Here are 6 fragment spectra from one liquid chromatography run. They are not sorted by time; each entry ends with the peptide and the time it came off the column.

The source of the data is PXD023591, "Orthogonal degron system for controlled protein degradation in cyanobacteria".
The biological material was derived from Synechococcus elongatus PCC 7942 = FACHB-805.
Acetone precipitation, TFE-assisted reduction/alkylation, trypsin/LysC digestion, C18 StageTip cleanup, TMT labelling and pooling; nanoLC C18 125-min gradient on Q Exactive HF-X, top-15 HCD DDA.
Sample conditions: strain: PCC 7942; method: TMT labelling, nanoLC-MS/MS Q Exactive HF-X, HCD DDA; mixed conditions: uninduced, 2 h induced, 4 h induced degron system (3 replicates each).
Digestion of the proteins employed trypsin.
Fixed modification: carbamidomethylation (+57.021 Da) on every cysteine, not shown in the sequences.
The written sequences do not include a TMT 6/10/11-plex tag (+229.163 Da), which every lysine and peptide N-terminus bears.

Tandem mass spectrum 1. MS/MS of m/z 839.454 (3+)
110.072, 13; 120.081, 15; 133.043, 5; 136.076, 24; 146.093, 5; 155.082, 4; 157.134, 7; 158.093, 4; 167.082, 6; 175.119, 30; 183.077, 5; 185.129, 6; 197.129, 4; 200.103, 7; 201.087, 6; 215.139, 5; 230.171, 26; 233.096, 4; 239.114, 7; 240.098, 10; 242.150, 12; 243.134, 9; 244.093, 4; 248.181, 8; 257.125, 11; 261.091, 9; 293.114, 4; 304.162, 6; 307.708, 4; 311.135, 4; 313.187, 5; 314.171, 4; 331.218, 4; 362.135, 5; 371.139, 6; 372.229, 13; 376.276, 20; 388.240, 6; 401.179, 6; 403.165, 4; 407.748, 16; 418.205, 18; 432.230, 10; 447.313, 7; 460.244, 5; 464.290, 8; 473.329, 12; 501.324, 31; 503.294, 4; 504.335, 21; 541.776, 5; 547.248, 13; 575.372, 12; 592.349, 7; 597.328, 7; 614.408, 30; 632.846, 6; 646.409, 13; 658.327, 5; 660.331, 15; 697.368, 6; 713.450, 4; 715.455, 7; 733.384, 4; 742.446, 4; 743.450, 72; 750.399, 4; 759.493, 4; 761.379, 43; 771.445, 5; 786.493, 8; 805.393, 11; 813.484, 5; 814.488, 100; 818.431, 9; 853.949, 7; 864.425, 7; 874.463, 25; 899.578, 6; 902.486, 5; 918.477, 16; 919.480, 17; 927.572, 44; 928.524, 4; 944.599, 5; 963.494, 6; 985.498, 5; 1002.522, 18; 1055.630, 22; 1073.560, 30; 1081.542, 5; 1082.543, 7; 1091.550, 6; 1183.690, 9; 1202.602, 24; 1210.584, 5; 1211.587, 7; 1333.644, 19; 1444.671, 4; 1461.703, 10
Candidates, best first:
#1 TGILEALQQMEAQITLENER [90%]
Identified fragments: 157.134 (int(AL-CO)), 158.093 (y(1)-NH3), 175.119 (y(1)), 183.077 (int(EA-H2O)), 185.129 (int(AL)), 197.129 (int(IT-H2O)), 200.103 (int(AQ)), 201.087 (int(EA)), 215.139 (int(IT)), 230.171 (cleaved tag), 233.096 (int(ME-CO)), 242.150 (int(LQ)), 243.134 (int(LE)), 244.093 (int(EN)), 257.125 (int(QQ)), 261.091 (int(ME)), 304.162 (y(2)), 313.187 (int(ALQ)), 314.171 (int(LEA)), 331.218 (b(1)), 388.240 (b(2)), 401.179 (y(3)-NH3), 418.205 (y(3)), 473.329 (a(3)), 501.324 (b(3)), 547.248 (y(4)), 614.408 (b(4)), 660.331 (y(5)), 715.455 (a(5)), 743.450 (b(5)), 761.379 (y(6)), 786.493 (a(6)), 814.488 (b(6)), 874.463 (y(7)), 899.578 (a(7)), 927.572 (b(7)), 985.498 (y(8)-NH3), 1002.522 (y(8)), 1055.630 (b(8)), 1073.560 (y(9)), 1183.690 (b(9)), 1202.602 (y(10)), 1333.644 (y(11)), 1444.671 (y(12)-NH3), 1461.703 (y(12))
Further peaks fit a co-eluting peptide: SDPEFLYECLEAAIAAGAK [z=3] - 376.276 (y(1)), 432.230 (b(2)), 447.313 (y(2)), 504.335 (y(3)), 575.372 (y(4)), 646.409 (y(5)), 658.327 (b(4)), 759.493 (y(6)), 805.393 (b(5)), 918.477 (b(6)), 1081.542 (b(7)), 1210.584 (b(8))
RT: 107.9 min

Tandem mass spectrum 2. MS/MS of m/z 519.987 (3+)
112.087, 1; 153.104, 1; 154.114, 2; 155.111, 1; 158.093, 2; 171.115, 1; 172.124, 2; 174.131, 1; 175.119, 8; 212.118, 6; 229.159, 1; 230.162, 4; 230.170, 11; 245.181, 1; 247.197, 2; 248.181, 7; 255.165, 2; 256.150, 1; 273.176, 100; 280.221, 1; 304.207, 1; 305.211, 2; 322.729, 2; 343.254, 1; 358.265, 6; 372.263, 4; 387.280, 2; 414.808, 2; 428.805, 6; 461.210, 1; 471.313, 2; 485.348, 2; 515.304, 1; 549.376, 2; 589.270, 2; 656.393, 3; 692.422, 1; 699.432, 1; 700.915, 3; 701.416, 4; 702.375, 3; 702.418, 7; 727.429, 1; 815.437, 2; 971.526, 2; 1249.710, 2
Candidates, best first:
#1 KGVLIQGNDR [99%]
Identified fragments: 112.087 (immonium R-NH3), 158.093 (y(1)-NH3), 175.119 (y(1)), 230.170 (cleaved tag), 322.729 (b(2)++), 372.263 (b(3)++), 428.805 (b(4)++), 461.210 (y(4)), 485.348 (b(5)++), 549.376 (b(6)++), 589.270 (y(5)), 692.422 (b(9)++), 815.437 (y(7)), 971.526 (y(9))
RT: 28.0 min

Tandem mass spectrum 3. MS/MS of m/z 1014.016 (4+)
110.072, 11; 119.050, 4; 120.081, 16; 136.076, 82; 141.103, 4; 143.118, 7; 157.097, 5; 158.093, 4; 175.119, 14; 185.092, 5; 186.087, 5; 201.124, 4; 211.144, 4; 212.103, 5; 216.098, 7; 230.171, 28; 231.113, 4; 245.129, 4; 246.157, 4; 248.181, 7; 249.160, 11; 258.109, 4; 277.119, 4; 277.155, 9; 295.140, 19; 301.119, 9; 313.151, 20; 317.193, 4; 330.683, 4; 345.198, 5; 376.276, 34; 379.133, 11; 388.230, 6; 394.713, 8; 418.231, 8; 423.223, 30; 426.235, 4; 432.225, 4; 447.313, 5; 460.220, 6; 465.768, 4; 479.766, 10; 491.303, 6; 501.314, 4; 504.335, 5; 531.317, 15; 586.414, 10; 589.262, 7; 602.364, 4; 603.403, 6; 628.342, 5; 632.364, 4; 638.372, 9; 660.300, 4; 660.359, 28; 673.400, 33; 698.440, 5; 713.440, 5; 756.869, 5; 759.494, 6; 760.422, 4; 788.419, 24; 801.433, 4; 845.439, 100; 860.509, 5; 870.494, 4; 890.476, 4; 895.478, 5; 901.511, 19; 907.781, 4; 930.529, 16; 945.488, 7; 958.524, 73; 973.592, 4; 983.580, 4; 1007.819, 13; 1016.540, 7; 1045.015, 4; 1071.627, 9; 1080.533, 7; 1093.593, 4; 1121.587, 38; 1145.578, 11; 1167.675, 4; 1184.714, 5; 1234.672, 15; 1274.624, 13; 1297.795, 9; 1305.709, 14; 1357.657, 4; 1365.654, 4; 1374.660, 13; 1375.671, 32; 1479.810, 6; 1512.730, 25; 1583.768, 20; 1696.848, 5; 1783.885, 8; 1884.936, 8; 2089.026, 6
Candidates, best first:
#1 GMLEQGIYLAPSQFEAGFTSLAHTEEDIDATLAAAR [99%]
Identified fragments: 110.072 (immonium H), 120.081 (immonium F), 136.076 (immonium Y), 157.097 (int(PS-CO)), 158.093 (y(1)-NH3), 175.119 (y(1)), 185.092 (int(PS)), 186.087 (int(QG)), 201.124 (int(SL)), 216.098 (int(SQ)), 230.171 (cleaved tag), 246.157 (y(2)), 249.160 (int(IY-CO)), 258.109 (int(EQ)), 277.119 (int(FE)), 277.155 (int(IY)), 295.140 (int(PSQ-H2O)), 313.151 (int(PSQ)), 317.193 (y(3)), 388.230 (y(4)), 394.713 (y(8)++), 418.231 (b(2)), 460.220 (int(PSQF)), 501.314 (y(5)), 531.317 (b(3)), 589.262 (int(PSQFE)), 602.364 (y(6)), 632.364 (a(4)), 660.300 (int(PSQFEA)), 660.359 (b(4)), 673.400 (y(7)), 756.869 (y(14)++), 760.422 (a(5)), 788.419 (b(5)), 845.439 (b(6)), 901.511 (y(9)), 930.529 (a(7)), 958.524 (b(7)), 1016.540 (y(10)), 1045.015 (y(20)++), 1080.533 (y(21)++), 1093.593 (a(8)), 1121.587 (b(8)), 1145.578 (y(11)), 1234.672 (b(9)), 1274.624 (y(12)), 1305.709 (b(10)), 1357.657 (y(13)-H2O), 1365.654 (y(26)-H2O++), 1374.660 (y(26)++), 1375.671 (y(13)), 1512.730 (y(14)), 1583.768 (y(15)), 1696.848 (y(16)), 1783.885 (y(17)), 1884.936 (y(18)), 2089.026 (y(20))
RT: 108.6 min

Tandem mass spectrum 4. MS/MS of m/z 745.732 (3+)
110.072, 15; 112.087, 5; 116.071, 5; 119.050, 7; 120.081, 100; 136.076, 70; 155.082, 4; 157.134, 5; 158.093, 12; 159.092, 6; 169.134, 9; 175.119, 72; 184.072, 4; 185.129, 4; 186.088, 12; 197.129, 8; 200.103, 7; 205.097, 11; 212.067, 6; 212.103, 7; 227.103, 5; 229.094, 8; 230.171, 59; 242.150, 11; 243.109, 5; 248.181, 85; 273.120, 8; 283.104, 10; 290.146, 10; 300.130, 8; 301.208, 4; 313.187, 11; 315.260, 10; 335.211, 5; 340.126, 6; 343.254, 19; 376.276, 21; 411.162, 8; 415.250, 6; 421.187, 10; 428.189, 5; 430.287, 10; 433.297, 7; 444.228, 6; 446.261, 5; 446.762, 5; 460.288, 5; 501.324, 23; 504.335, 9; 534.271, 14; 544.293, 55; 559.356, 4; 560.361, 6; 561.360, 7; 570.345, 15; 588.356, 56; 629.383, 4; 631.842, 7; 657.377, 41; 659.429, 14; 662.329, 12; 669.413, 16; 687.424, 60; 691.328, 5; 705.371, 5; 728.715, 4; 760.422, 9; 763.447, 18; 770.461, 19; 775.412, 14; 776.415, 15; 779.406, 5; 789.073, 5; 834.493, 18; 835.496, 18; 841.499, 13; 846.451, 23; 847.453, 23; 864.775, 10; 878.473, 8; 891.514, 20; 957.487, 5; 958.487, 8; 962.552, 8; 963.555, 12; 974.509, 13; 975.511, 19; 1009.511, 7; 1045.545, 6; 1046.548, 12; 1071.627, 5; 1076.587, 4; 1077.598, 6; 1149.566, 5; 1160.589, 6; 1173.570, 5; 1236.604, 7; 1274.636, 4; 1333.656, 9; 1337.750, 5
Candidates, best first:
#1 ISASVFGANNAQALQLMDR [99%]
Identified fragments: 112.087 (immonium R-NH3), 120.081 (immonium F), 158.093 (y(1)-NH3), 175.119 (y(1)), 230.171 (cleaved tag), 243.109 (int(GAN)), 273.120 (y(2)-NH3), 290.146 (y(2)), 300.130 (int(ANN)), 313.187 (int(QAL)), 315.260 (a(1)), 343.254 (b(1)), 421.187 (y(3)), 428.189 (int(NNAQ)), 430.287 (b(2)), 501.324 (b(3)), 534.271 (y(4)), 560.361 (a(4)), 570.345 (b(4)-H2O), 588.356 (b(4)), 659.429 (a(5)), 662.329 (y(5)), 669.413 (b(5)-H2O), 687.424 (b(5)), 775.412 (y(6)), 834.493 (b(6)), 835.496 (b(6) iso1), 846.451 (y(7)), 847.453 (y(7) iso1), 891.514 (b(7)), 957.487 (y(8)-NH3), 962.552 (b(8)), 974.509 (y(8)), 1045.545 (y(9)), 1076.587 (b(9)), 1077.598 (b(9) iso1)
RT: 78.3 min

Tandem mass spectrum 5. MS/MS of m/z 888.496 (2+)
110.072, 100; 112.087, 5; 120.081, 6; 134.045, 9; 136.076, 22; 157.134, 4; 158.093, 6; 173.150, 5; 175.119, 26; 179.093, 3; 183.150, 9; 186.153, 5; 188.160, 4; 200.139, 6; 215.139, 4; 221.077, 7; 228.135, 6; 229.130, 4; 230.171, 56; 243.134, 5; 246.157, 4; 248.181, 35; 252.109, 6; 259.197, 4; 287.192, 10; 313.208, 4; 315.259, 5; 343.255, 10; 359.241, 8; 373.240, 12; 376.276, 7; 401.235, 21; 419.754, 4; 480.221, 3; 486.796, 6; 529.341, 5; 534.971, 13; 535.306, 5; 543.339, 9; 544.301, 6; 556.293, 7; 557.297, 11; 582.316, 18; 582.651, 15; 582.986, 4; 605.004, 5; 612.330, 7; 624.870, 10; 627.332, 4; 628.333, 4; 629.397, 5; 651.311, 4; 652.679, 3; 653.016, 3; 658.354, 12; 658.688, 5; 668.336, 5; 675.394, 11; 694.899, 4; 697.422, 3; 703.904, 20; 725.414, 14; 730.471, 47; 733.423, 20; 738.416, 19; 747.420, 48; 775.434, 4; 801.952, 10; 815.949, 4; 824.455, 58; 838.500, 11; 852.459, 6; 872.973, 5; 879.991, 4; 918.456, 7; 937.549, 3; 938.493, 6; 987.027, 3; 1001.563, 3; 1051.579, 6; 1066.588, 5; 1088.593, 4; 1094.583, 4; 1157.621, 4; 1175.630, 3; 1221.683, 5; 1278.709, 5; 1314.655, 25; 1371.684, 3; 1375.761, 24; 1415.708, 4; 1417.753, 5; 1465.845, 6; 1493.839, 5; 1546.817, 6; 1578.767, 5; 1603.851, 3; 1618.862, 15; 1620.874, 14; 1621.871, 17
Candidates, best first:
#1 GNPGGLLYSSIEIAR [99%]
Identified fragments: 112.087 (immonium R-NH3), 136.076 (immonium Y), 158.093 (y(1)-NH3), 175.119 (y(1)), 228.135 (int(GGL)), 229.130 (y(2)-NH3), 230.171 (cleaved tag), 246.157 (y(2)), 259.197 (a(1)), 287.192 (b(1)), 359.241 (y(3)), 373.240 (a(2)), 401.235 (b(2)), 612.330 (b(5)), 697.422 (a(6)), 725.414 (b(6)), 775.434 (y(7)), 838.500 (b(7)), 879.991 (precursor-NH3++), 938.493 (y(8)), 1001.563 (b(8)), 1051.579 (y(9)), 1088.593 (b(9)), 1157.621 (b(10)-H2O), 1175.630 (b(10)), 1221.683 (y(11)), 1278.709 (y(12)), 1375.761 (y(13)), 1417.753 (b(12))
RT: 70.0 min

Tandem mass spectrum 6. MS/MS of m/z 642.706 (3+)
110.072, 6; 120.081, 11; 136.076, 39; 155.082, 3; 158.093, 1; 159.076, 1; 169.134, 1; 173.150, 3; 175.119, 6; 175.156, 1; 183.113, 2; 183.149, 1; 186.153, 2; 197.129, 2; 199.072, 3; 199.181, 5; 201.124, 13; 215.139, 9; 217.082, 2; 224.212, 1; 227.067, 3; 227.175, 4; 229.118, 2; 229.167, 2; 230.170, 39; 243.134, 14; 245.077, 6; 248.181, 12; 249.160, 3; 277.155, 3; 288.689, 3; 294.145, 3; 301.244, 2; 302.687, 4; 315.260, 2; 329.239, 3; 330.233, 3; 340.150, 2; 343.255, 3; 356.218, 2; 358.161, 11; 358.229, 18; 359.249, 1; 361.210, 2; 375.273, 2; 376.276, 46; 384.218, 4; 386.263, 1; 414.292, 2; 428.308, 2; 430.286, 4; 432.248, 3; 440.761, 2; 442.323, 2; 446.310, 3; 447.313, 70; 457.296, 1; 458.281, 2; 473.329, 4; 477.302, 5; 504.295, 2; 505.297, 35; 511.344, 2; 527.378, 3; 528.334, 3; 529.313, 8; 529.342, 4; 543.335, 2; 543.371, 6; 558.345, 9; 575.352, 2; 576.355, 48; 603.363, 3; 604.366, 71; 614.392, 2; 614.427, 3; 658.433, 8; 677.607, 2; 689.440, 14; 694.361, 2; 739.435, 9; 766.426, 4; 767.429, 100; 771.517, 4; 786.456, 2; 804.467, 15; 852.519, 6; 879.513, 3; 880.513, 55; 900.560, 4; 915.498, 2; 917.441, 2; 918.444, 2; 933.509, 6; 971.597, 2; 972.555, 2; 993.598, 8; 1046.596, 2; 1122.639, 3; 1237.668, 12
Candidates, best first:
#1 QFVYLLEDLEAK [99%]
Identified fragments: 120.081 (immonium F), 136.076 (immonium Y), 199.181 (int(LL-CO)), 201.124 (int(DL-CO)), 215.139 (int(LE-CO)), 217.082 (int(ED-CO)), 227.067 (int(ED-H2O)), 227.175 (int(LL)), 229.118 (int(DL)), 230.170 (cleaved tag), 243.134 (int(LE)), 245.077 (int(ED)), 249.160 (int(YL-CO)), 277.155 (int(YL)), 330.233 (a(1)), 340.150 (int(LED-H2O)), 356.218 (int(LLE)), 358.161 (int(LED)), 358.229 (b(1)), 359.249 (y(1)-NH3), 376.276 (y(1)), 430.286 (y(2)-NH3), 447.313 (y(2)), 477.302 (a(2)), 505.297 (b(2)), 558.345 (y(3)-H2O), 576.355 (y(3)), 604.366 (b(3)), 689.440 (y(4)), 739.435 (a(4)), 767.429 (b(4)), 786.456 (y(5)-H2O), 804.467 (y(5)), 852.519 (a(5)), 880.513 (b(5)), 915.498 (y(6)-H2O), 933.509 (y(6)), 993.598 (b(6)), 1046.596 (y(7)), 1122.639 (b(7)), 1237.668 (b(8))
RT: 96.5 min